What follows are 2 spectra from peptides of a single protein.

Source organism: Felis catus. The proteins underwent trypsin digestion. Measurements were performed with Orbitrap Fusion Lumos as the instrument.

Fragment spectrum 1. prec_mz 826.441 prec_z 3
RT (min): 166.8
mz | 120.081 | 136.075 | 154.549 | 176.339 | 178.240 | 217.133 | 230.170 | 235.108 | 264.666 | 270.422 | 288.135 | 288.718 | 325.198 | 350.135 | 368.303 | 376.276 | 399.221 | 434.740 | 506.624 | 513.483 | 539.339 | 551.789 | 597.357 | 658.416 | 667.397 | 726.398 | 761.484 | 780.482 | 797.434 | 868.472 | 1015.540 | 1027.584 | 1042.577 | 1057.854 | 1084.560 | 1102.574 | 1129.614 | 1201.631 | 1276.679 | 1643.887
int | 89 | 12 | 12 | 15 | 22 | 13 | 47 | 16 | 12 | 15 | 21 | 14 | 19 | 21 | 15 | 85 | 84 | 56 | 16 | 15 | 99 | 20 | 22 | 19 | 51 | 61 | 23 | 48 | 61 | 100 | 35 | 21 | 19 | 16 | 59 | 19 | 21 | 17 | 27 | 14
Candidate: (tmt)-NGPVEAAFSVFSDFLQYK(tmt) (99%)
Identified fragments:
mz,ion
120.081,immonium F
136.075,immonium Y
230.170,intact tag
235.108,int(FS)
350.135,int(FSD)
376.276,y1
539.339,y2
597.357,b4
667.397,y3
726.398,b5
780.482,y4
797.434,b6
868.472,b7
1015.540,b8
1042.577,y6
1084.560,b9-H2O
1102.574,b9
1129.614,y7
1201.631,b10
1276.679,y8

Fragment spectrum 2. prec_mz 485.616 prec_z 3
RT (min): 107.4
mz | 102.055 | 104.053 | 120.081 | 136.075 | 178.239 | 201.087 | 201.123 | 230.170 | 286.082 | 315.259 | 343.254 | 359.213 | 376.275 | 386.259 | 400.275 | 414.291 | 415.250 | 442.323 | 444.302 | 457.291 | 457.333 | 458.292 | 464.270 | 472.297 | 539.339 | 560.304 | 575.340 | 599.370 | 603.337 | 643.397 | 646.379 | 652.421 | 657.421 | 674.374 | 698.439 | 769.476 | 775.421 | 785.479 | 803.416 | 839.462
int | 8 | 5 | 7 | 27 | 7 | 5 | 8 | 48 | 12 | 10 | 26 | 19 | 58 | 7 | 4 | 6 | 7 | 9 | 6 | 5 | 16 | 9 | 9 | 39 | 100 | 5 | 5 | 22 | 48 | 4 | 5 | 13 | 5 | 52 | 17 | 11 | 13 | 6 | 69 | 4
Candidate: (tmt)-EIMAEIYK(tmt) (99%)
Identified fragments:
mz,ion
102.055,immonium E
104.053,immonium M
136.075,immonium Y
201.087,int(AE)
230.170,intact tag
359.213,b1
376.275,y1
444.302,a2
472.297,b2
539.339,y2
575.340,a3
603.337,b3
646.379,a4
652.421,y3
674.374,b4
775.421,a5
803.416,b5

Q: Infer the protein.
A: Cathepsin B (CTSB, A0ABI7WT34).

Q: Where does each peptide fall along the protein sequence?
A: EIMAEIYK (238-245), NGPVEAAFSVFSDFLQYK (246-263).

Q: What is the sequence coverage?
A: Residue count: 26 covered of 339 total (8%).